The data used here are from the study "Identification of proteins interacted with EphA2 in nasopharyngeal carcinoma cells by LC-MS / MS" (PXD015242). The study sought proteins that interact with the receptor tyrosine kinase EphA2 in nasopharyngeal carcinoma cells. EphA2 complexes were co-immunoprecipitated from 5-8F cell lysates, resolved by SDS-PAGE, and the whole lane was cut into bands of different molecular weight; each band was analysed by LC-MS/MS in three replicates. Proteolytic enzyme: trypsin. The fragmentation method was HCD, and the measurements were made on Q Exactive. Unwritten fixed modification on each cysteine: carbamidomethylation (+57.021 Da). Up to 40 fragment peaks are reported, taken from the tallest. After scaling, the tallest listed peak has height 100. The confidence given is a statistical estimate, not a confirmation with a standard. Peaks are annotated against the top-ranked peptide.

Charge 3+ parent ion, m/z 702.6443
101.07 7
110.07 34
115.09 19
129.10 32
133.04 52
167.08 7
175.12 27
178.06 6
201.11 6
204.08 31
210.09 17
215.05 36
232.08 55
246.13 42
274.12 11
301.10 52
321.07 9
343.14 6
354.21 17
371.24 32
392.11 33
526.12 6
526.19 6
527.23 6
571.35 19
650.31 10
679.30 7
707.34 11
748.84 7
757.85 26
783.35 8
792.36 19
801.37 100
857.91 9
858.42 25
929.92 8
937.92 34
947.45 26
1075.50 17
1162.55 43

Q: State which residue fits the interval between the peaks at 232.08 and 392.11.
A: A residue mass of 160.03, that of cysteine (C) with carbamidomethylation, matches the observed gap of 160.03.

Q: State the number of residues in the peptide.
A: The peptide has 19 residues.

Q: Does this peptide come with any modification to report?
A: Nope.

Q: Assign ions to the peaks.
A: {"Imm-Q": 101.07, "Imm-H": 110.07, "Imm-C(cam)": 133.04, "y1": 175.12, "a2": 204.08, "b2": 232.08, "int(CI-CO)": 246.13, "int(CI)": 274.12, "int(CC)": 321.07, "y3-NH3": 354.21, "y3": 371.24, "b3": 392.11, "y5": 571.35, "y11²⁺": 650.31, "y13²⁺": 707.34, "y14-H2O²⁺": 748.84, "y14²⁺": 757.85, "y15-H2O²⁺": 792.36, "y15²⁺": 801.37, "y16²⁺": 857.91, "y17²⁺": 937.92, "y8": 947.45, "y10": 1162.55}

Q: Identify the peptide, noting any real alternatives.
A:
  ACCISTGGHSQCSESLPVR (99%)

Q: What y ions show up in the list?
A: y1, y3, y5, y8, y10, y11, y13, y14, y15, y16 and y17.

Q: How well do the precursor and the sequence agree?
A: With a calculated m/z of 702.6436, the error comes to +1.1 ppm.